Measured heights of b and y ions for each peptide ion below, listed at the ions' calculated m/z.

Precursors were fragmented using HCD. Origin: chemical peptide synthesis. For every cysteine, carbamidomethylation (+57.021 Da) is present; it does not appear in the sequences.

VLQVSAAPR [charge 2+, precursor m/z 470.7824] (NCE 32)
175.119 (6) <y1+> | 207.627 (1) <y4++> | 213.160 (26) <b2+> |
251.143 (5) <y5++> | 272.172 (16) <y2+> | 300.677 (1) <y6++> |
341.218 (26) <b3+> | 343.209 (20) <y3+> | 364.706 (1) <y7++> |
414.246 (23) <y4+> | 421.248 (1) <y8++> | 501.278 (100) <y5+> |
600.346 (84) <y6+> | 728.405 (68) <y7+> | 841.489 (6) <y8+>

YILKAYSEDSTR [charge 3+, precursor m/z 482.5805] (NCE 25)
175.119 (2) <y1+> | 182.103 (1) <y3++> | 239.616 (1) <y4++> |
276.167 (2) <y2+> | 277.155 (17) <b2+> | 304.138 (1) <y5++> |
347.654 (2) <y6++> | 363.199 (11) <y3+> | 376.721 (1) <b6++> |
390.239 (1) <b3+> | 420.237 (1) <b7++> | 429.185 (1) <y7++> |
464.704 (1) <y8++> | 478.226 (23) <y4+> | 484.758 (1) <b8++> |
518.334 (1) <b4+> | 528.751 (19) <y9++> | 542.271 (1) <b9++> |
585.293 (100) <y10++> | 585.787 (51) <b10++> | 589.371 (2) <b5+> |
607.268 (9) <y5+> | 636.311 (1) <b11++> | 641.836 (19) <y11++> |
694.300 (10) <y6+> | 752.434 (2) <b6+> | 839.466 (2) <b7+> |
857.364 (7) <y7+> | 928.401 (19) <y8+> | 968.509 (1) <b8+> |
1056.496 (1) <y9+>

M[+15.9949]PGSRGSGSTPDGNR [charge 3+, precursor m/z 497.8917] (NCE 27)
175.119 (2) <y1+> | 245.095 (7) <b2+> | 279.635 (81) <y5++> |
330.159 (8) <y6++> | 346.183 (27) <y3+> | 373.666 (1) <b8++> |
373.675 (1) <y7++> | 417.182 (7) <b9++> | 445.702 (1) <y9++> |
461.210 (15) <y4+> | 467.706 (18) <b10++> | 474.212 (1) <y10++> |
552.263 (1) <y11++> | 558.263 (100) <y5+> | 573.746 (4) <b12++> |
595.779 (7) <y12++> | 602.271 (1) <b6+> | 624.290 (64) <y13++> |
659.311 (6) <y6+> | 672.816 (89) <y14++> | 746.325 (2) <b8+> |
746.343 (2) <y7+> | 803.364 (1) <y8+> | 833.357 (7) <b9+> |
934.405 (16) <b10+>

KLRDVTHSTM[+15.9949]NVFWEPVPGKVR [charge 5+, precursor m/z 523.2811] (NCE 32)
175.119 (15) <y1+> | 186.124 (4) <y5+++> | 219.147 (1) <y6+++> |
257.161 (2) <b4++> | 274.187 (4) <y2+> | 278.682 (43) <y5++> |
328.216 (2) <y6++> | 346.861 (3) <b9+++> | 357.219 (1) <b6++> |
376.742 (20) <y7++> | 395.873 (12) <b10+++> | 402.282 (2) <y3+> |
405.561 (1) <y10+++> | 425.748 (6) <b7++> | 433.887 (11) <b11+++> |
441.264 (5) <y8++> | 459.304 (10) <y4+> | 466.910 (5) <b12+++> |
469.264 (5) <b8++> | 513.314 (1) <b4+> | 519.788 (12) <b9++> |
534.303 (11) <y9++> | 556.357 (100) <y5+> | 577.959 (2) <b14+++> |
588.303 (1) <y15+++> | 593.306 (27) <b10++> | 607.838 (17) <y10++> |
650.327 (74) <b11++> | 655.425 (3) <y6+> | 699.862 (26) <b12++> |
752.478 (66) <y7+> | 773.396 (17) <b13++> | 850.489 (4) <b7+> |
866.435 (6) <b14++> | 881.520 (12) <y8+> | 930.957 (2) <b15++>

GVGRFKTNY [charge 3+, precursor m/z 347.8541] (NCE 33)
157.097 (48) <b2+> | 182.081 (100) <y1+> | 259.148 (5) <b5++> |
296.124 (14) <y2+> | 370.220 (21) <b4+> | 373.719 (14) <b7++> |
430.741 (5) <b8++> | 443.233 (74) <y7++> | 492.767 (4) <y8++> |
517.288 (4) <b5+> | 525.267 (4) <y4+> | 645.383 (21) <b6+> |
672.335 (3) <y5+> | 746.431 (5) <b7+>

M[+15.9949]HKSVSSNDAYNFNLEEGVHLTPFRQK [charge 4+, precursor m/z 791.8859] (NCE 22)
147.113 (4) <y1+> | 413.197 (3) <b3+> | 444.206 (9) <b8++> |
501.719 (50) <b9++> | 537.238 (85) <b10++> | 591.841 (5) <y10++> |
599.297 (5) <b5+> | 618.769 (63) <b11++> | 643.671 (6) <y16+++> |
656.362 (14) <y11++> | 675.394 (5) <y5+> | 675.791 (42) <b12++> |
686.329 (7) <b6+> | 698.025 (22) <y17+++> | 720.883 (26) <y12++> |
721.704 (10) <y18+++> | 749.325 (34) <b13++> | 759.339 (5) <b20+++> |
773.361 (14) <b7+> | 777.425 (32) <y13++> | 806.346 (14) <b14++> |
834.447 (71) <y14++> | 862.888 (7) <b15++> | 907.981 (57) <y15++> |
965.003 (100) <y16++> | 1046.534 (72) <y17++> | 1073.468 (18) <b10+> |
1082.053 (17) <y18++> | 1139.566 (6) <y19++> | 1240.104 (5) <y21++>

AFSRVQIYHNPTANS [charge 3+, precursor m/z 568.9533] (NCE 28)
106.050 (31) <y1+> | 219.113 (9) <b2+> | 220.093 (19) <y2+> |
291.130 (2) <y3+> | 345.190 (7) <b6++> | 401.732 (2) <b7++> |
462.246 (5) <b4+> | 489.230 (2) <y5+> | 551.793 (24) <b9++> |
561.314 (2) <b5+> | 608.815 (100) <b10++> | 657.341 (13) <b11++> |
689.373 (9) <b6+> | 707.865 (62) <b12++> | 743.383 (55) <b13++> |
743.873 (49) <y13++> | 800.405 (51) <b14++> | 802.457 (9) <b7+> |
817.408 (2) <y14++> | 965.520 (10) <b8+> | 1102.579 (9) <b9+> |
1216.622 (12) <b10+>

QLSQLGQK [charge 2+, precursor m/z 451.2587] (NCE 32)
147.113 (26) <y1+> | 242.150 (13) <b2+> | 275.171 (7) <y2+> |
287.171 (1) <y5++> | 329.182 (13) <b3+> | 330.687 (1) <y6++> |
332.193 (56) <y3+> | 387.229 (2) <y7++> | 445.277 (50) <y4+> |
573.336 (9) <y5+> | 627.346 (1) <b6+> | 660.367 (100) <y6+> |
755.405 (4) <b7+> | 773.452 (16) <y7+>

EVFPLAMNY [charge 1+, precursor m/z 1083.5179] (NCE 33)
182.081 (2) <y1+> | 229.118 (41) <b2+> | 296.124 (37) <y2+> |
376.187 (23) <b3+> | 427.165 (15) <y3+> | 473.239 (26) <b4+> |
498.202 (10) <y4+> | 586.324 (12) <b5+> | 611.286 (2) <y5+> |
657.361 (36) <b6+> | 708.339 (100) <y6+> | 788.401 (9) <b7+> |
855.407 (24) <y7+> | 902.444 (2) <b8+>

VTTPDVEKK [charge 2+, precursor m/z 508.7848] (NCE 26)
147.113 (7) <y1+> | 201.123 (35) <b2+> | 275.208 (13) <y2+> |
302.171 (1) <b3+> | 309.676 (1) <y5++> | 358.203 (15) <y6++> |
404.250 (2) <y3+> | 408.727 (61) <y7++> | 459.251 (21) <y8++> |
503.319 (6) <y4+> | 514.251 (1) <b5+> | 613.319 (1) <b6+> |
618.346 (5) <y5+> | 715.398 (100) <y6+> | 742.362 (3) <b7+> |
816.446 (74) <y7+> | 870.457 (1) <b8+> | 917.494 (24) <y8+>

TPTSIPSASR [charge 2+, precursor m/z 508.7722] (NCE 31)
175.119 (15) <y1+> | 199.108 (24) <b2+> | 259.140 (3) <y5++> |
300.155 (4) <b3+> | 387.187 (9) <b4+> | 458.248 (28) <y9++> |
500.271 (22) <b5+> | 517.273 (100) <y5+> | 630.357 (10) <y6+> |
717.389 (26) <y7+> | 818.437 (30) <y8+>